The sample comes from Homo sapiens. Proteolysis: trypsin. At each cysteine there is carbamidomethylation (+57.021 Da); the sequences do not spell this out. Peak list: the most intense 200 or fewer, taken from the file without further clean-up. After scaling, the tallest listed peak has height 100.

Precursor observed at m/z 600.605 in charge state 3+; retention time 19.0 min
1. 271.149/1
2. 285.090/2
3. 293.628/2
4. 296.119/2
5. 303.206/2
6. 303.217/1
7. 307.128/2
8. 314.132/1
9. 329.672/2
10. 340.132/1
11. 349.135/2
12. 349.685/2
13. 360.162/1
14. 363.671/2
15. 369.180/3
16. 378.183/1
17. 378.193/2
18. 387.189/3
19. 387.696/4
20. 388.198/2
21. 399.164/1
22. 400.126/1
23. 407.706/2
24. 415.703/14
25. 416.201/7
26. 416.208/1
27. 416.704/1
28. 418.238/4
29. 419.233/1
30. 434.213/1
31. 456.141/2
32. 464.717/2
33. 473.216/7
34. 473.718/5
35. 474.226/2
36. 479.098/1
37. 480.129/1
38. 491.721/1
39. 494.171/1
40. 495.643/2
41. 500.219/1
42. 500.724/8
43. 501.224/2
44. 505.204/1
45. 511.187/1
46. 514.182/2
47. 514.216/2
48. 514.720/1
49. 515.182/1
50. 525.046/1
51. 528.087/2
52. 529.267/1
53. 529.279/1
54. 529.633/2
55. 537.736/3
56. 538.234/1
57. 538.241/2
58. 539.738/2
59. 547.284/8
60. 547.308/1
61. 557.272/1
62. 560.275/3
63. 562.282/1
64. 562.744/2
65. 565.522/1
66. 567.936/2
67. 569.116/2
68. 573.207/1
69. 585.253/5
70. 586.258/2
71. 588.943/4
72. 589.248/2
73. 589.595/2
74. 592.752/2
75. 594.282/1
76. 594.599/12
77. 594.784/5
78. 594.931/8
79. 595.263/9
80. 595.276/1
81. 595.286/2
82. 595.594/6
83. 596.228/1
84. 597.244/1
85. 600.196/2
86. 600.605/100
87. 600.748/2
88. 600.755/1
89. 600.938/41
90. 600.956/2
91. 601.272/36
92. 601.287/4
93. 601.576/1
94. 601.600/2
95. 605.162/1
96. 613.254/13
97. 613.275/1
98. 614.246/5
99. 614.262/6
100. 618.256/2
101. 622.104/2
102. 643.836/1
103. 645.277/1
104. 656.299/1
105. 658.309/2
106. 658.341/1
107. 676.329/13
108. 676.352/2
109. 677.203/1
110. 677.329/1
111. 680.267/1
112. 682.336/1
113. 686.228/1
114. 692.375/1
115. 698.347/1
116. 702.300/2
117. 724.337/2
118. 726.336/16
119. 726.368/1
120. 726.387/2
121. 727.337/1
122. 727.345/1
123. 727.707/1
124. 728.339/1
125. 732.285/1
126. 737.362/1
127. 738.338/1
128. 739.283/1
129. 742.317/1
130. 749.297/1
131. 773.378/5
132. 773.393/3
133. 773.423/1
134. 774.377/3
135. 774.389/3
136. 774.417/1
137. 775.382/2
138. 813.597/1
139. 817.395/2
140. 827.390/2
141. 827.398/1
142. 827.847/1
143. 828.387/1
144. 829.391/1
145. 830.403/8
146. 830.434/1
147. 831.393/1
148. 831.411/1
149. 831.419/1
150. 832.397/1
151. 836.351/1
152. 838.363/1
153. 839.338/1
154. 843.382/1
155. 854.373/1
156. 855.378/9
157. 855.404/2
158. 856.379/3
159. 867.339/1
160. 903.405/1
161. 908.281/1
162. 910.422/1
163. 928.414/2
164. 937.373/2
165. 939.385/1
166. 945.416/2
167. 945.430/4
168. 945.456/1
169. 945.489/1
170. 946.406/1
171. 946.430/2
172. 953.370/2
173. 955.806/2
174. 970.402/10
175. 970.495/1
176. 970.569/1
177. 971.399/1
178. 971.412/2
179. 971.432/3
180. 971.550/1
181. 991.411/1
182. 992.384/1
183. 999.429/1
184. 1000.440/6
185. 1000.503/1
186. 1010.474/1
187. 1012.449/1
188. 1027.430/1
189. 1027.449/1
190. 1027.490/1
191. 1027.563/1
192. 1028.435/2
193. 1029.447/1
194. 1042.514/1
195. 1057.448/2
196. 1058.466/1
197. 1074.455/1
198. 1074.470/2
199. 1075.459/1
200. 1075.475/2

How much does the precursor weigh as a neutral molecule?
Taking the proton mass 1.00728 off the m/z and then multiplying by 3 gives 1798.793 Da.

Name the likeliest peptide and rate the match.
NRY(+79.97)VLEDGPEEDRK - 99%

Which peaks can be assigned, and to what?
303.217,y2
418.238,y3
547.284,y4
676.329,y5
773.378,y6
387.189,y6^2
830.403,y7
415.703,y7^2
945.430,y8
473.216,y8^2
1074.470,y9
537.736,y9^2
594.282,y10^2
843.382,y13^2
271.149,b2
514.182,b3
613.254,b4
307.128,b4^2
726.336,b5
363.671,b5^2
855.378,b6
970.402,b7
1027.430,b8
514.216,b8^2
562.744,b9^2
749.297,b12^2
529.279,y4-H2O
658.309,y5-H2O
378.193,y6-H2O^2
928.414,y8-NH3
1057.448,y9-NH3
596.228,b4-NH3
953.370,b7-NH3
505.204,b8-H2O^2
618.256,b10-H2O^2
585.253,a4
999.429,a8
594.599,precursor-H2O^3
600.605,precursor^3
416.201,y7^2 13C
416.208,y7^2 13C
416.704,y7^2 13C2
473.718,y8^2 13C
514.720,b8^2 13C
515.182,b3 13C
538.234,y9^2 13C
538.241,y9^2 13C
586.258,a4 13C
594.931,precursor-H2O^3 13C
595.263,precursor-H2O^3 13C2
595.594,precursor-H2O^3 13C3
600.938,precursor^3 13C
601.272,precursor^3 13C2
614.262,b4 13C
677.329,y5 13C
727.337,b5 13C
728.339,b5 13C2
774.377,y6 13C
775.382,y6 13C2
831.411,y7 13C
856.379,b6 13C
971.399,b7 13C
1075.475,y9 13C

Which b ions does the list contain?
b2, b3, b4, b5, b6, b7, b8, b9 and b12.